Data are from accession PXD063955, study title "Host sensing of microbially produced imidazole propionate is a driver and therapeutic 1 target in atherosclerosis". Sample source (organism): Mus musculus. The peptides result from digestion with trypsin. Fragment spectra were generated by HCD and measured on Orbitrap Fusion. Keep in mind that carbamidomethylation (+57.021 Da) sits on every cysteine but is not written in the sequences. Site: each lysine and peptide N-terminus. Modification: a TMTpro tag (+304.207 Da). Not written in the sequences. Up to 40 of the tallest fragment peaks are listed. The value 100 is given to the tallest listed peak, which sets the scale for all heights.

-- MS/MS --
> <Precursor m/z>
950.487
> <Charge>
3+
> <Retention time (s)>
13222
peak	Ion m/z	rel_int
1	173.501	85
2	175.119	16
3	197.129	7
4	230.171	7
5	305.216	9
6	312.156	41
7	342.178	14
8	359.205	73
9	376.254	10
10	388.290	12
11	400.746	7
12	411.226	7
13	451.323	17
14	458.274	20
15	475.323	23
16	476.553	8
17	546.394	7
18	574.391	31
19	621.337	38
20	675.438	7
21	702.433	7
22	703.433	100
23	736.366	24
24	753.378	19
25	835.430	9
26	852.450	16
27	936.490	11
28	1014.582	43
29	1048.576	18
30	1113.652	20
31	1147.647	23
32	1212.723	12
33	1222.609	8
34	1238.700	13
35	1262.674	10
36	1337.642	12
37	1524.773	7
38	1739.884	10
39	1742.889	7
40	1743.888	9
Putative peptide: GLVEPVDVVDNADGTQTVN[Deamidated]YVPSR
Match confidence: 99%
PTMs: deamidation on N19; Formula: C117[13C]7H198N30[15N]2O44; Matched intensity: 65%; Backbone bonds with an ion: 15 of 23; Protein: Filamin-A (Flna, Q8BTM8); Protein positions: 1492-1515; Species: Mus musculus; Order taken from the database: G1-L2, P5-D7, D10-A12, G14-Q16, P22-S23
Fragment ions: {"175.12": "y1", "197.13": "int PV", "305.22": "intact tag", "312.16": "int PVD", "342.18": "y3-NH3", "359.21": "y3", "411.23": "int PVDV", "458.27": "y4", "475.32": "b2", "546.39": "a3", "574.39": "b3", "621.34": "y5", "675.44": "a4", "703.43": "b4", "736.37": "y6", "835.43": "y7", "936.49": "y8", "1014.58": "b7", "1113.65": "b8", "1212.72": "b9", "1222.61": "y11", "1337.64": "y12"}